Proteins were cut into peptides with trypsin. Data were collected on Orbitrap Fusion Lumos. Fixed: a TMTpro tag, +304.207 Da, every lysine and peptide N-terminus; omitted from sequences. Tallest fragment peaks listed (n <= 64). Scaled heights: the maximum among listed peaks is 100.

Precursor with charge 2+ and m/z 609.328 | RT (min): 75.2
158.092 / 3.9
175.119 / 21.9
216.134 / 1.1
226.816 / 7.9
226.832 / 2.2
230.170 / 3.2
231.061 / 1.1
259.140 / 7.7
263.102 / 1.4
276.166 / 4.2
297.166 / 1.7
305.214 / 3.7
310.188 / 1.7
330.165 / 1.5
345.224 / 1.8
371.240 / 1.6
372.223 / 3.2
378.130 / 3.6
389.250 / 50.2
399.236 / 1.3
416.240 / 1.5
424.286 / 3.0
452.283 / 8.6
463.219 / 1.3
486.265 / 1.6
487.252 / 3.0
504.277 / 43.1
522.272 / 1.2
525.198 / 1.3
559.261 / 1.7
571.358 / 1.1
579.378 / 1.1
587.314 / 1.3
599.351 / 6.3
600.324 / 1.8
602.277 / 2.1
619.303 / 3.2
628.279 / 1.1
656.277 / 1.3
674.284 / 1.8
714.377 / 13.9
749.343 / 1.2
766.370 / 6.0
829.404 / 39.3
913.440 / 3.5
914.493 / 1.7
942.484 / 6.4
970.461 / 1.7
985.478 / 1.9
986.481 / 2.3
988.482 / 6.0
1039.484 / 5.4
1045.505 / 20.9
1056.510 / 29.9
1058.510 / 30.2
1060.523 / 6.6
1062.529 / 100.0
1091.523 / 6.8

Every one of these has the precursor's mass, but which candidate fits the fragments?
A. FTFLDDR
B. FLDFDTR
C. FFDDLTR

It is C, FFDDLTR. Matched b and y ions stand at 3 for A, 5 for B and 11 for C.

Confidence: 99%
Ion assignments:
* 175.119 = y1
* 276.166 = y2
* 389.250 = y3
* 504.277 = y4
* 619.303 = y5
* 766.370 = y6
* 452.283 = b1
* 599.351 = b2
* 714.377 = b3
* 829.404 = b4
* 942.484 = b5
* 158.092 = y1-NH3
* 259.140 = y2-NH3
* 371.240 = y3-H2O
* 372.223 = y3-NH3
* 486.265 = y4-H2O
* 487.252 = y4-NH3
* 602.277 = y5-NH3
* 749.343 = y6-NH3
* 424.286 = a1
* 571.358 = a2
* 914.493 = a5
* 600.324 = precursor-H2O²⁺
* 231.061 = DD internal
* 263.102 = FD internal
* 330.165 = DLT internal
* 378.130 = FDD internal
* 305.214 = cleaved tag